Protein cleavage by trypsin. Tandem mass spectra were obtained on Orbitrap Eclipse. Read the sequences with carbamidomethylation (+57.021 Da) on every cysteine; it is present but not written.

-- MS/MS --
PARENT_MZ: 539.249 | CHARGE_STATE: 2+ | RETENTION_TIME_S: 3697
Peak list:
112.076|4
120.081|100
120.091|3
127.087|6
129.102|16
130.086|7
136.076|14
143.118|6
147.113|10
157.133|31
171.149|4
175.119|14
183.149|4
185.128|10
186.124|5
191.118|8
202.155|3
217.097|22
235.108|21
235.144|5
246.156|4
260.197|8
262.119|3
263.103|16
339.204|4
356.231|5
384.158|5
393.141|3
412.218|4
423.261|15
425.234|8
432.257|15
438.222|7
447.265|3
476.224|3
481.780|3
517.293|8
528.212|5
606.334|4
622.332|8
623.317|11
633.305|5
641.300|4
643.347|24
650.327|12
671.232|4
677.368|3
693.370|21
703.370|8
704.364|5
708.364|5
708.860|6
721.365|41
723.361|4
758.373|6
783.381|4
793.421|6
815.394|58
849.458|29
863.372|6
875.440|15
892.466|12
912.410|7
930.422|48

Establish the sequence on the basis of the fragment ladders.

The precursor ion at m/z 539.249 carries charge 2+, so its neutral mass is 1076.483 Da.

y series, reading in from the C-terminus, initial value water plus a proton (19.018):
y1 147.113: +128.095 = K
y2 260.197: +113.084 = L/I
y3 423.261: +163.064 = Y
y5 643.347: +220.086 = a gap that fits G + Y (order open)
y6 758.373: +115.026 = D
y7 815.394: +57.021 = G
y8 930.422: +115.028 = D
From the final y ion to the whole peptide (MH+): 147.07 = F

Reading, N- to C-terminus: FDGD[220.086 Da]YLK (unresolved stretches are given as masses). L stands for leucine or isoleucine, which have the same mass.

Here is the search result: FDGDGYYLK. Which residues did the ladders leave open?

220.086 = GY (calculated 220.085)
The whole peptide comes to 1076.481 Da, against 1076.483 measured.

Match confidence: 99%
Annotated peaks: imm(F) = 120.081 | y1-18 = 129.102 | y1-17 = 130.086 | imm(Y) = 136.076 | y1 = 147.113 | a2 = 235.108 | y2 = 260.197 | b2 = 263.103 | internal GYY = 384.158 | internal GDGY = 393.141 | y3 = 423.261 | y5 = 643.347 | y6 = 758.373 | y7 = 815.394 | y8-18 = 912.410 | y8 = 930.422